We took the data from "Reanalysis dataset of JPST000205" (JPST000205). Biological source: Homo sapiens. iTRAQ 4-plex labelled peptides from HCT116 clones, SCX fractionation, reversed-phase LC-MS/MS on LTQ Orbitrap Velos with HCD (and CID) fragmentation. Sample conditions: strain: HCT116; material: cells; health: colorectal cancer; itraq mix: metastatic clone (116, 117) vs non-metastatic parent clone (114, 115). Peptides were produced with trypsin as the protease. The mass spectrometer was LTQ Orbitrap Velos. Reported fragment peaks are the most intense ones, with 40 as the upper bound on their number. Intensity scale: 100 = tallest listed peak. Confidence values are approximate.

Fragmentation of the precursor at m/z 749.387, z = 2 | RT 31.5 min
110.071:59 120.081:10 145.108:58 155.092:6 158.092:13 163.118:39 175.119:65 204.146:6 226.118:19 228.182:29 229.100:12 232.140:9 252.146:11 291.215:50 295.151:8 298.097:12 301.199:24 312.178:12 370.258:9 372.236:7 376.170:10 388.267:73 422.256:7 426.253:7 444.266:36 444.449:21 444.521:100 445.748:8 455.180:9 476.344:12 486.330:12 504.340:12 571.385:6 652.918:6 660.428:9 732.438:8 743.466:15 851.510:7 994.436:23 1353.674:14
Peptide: (itraq4)-SK(itraq4)PMFFC(cam)HR
Estimated confidence: 0.99
Modifications: an iTRAQ 4-plex tag on the N-terminus, an iTRAQ 4-plex tag on K2 and carbamidomethylation on C7 | Molecular formula: C62[13C]6H104N18[15N]2O14S2 | Source protein: AN1-type zinc finger protein 1 (ZFAND1, Q8TCF1) | Order not shown by the fragments: P3-M4, F5-C7
Fragment ions: 175.12 -> y1, 312.18 -> y2, 994.44 -> y7, 232.14 -> b1, 504.34 -> b2, 732.44 -> b4, 158.09 -> y1-NH3, 295.15 -> y2-NH3, 455.18 -> y3-NH3, 486.33 -> b2-H2O, 204.15 -> a1, 476.34 -> a2, 376.17 -> internal-PMF, 110.07 -> H immonium, 120.08 -> F immonium, 145.11 -> whole tag